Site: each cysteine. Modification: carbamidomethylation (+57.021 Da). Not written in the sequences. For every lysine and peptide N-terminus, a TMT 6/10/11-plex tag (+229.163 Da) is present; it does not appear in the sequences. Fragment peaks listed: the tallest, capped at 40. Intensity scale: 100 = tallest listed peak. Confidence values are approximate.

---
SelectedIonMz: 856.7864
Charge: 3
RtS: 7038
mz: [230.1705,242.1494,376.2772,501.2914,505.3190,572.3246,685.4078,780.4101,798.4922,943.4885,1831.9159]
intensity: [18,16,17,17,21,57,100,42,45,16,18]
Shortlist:
- EAAAILQELQVETYGSMEK: probable, 90%
PTMs: only the fixed ones
Calculated monoisotopic mass: 2567.3559 Da
Precursor mass error: -7.2 ppm
Backbone bonds with an ion: 8 of 18
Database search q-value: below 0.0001
Peak assignments: 230.1705 tag ion, 242.1494 int LQ, 376.2772 y(1), 501.2914 b(3), 505.3190 y(2), 572.3246 b(4), 685.4078 b(5), 780.4101 y(5), 798.4922 b(6), 943.4885 y(6)

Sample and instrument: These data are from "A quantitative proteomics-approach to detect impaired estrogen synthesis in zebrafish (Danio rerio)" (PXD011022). The sample was taken from Danio rerio. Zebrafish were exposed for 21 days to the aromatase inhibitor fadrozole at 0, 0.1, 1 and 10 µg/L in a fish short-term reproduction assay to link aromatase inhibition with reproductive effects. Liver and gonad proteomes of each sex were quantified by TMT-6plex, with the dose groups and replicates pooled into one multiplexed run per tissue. Conditions of this sample: material: testis; time: 21 days exposure. The digestion used trypsin. Acquisition instrument: Q Exactive.